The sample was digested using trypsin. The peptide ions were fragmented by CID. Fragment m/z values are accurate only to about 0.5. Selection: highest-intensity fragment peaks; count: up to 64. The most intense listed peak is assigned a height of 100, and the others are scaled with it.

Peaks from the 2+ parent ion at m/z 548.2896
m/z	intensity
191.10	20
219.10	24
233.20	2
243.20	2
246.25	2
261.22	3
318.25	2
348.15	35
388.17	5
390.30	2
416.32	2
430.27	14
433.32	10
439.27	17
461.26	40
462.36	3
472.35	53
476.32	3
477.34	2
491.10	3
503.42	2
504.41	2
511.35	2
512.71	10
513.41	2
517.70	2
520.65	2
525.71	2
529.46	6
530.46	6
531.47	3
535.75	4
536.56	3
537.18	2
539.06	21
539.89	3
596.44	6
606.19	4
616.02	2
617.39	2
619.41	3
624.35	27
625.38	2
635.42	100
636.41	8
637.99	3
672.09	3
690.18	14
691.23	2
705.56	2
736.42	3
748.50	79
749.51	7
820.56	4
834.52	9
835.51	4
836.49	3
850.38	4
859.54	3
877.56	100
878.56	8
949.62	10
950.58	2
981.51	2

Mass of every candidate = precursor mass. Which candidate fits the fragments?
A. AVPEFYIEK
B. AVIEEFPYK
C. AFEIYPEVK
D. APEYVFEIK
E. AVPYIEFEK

C, sequence AFEIYPEVK. b and y ions matched in the spectrum: 3 for A, 2 for B, 14 for C, 7 for D and 3 for E.

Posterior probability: 0.99
Annotated peaks: 191.10: a(2); 219.10: b(2); 246.25: y(2); 318.25: y(5)++; 348.15: b(3); 430.27: y(7)-H2O++; 433.32: a(4); 439.27: y(7)++; 461.26: b(4); 462.36: b(4) M+1; 472.35: y(4); 512.71: y(8)++; 617.39: y(5)-H2O; 624.35: b(5); 625.38: b(5) M+1; 635.42: y(5); 636.41: y(5) M+1; 748.50: y(6); 749.51: y(6) M+1; 850.38: b(7); 859.54: y(7)-H2O; 877.56: y(7); 878.56: y(7) M+1; 949.62: b(8); 950.58: b(8) M+1